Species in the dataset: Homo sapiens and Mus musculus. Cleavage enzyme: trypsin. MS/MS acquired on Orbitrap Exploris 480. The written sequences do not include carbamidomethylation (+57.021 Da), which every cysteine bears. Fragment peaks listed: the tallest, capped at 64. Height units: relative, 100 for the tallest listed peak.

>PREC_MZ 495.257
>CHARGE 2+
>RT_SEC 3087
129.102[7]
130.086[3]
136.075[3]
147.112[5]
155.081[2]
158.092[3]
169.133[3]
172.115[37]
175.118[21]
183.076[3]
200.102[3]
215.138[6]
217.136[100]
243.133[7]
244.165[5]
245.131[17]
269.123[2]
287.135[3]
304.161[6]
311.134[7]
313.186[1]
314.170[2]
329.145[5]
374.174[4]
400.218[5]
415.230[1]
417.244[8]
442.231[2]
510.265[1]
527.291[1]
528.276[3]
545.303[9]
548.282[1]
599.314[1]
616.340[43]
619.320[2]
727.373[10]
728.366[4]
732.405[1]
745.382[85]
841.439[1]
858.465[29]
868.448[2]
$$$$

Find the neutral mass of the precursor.
It is 988.499 Da, since (m/z − 1.00728) × 2 gives that value.

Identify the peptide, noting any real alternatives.
1) MLEAQLER - 99%

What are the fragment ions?
mz,ion
158.092,y1-NH3+
175.118,y1+
200.102,int. AQ
215.138,int. LE-CO
217.136,a2+
243.133,int. LE
245.131,b2+
287.135,y2-NH3+
304.161,y2+
311.134,int. EAQ-H2O
313.186,int. AQL
314.170,int. LEA
329.145,int. EAQ
374.174,b3+
400.218,y3-NH3+
417.244,y3+
442.231,int. LEAQ
527.291,y4-H2O+
528.276,y4-NH3+
545.303,y4+
599.314,y5-NH3+
616.340,y5+
727.373,y6-H2O+
745.382,y6+
841.439,y7-NH3+
858.465,y7+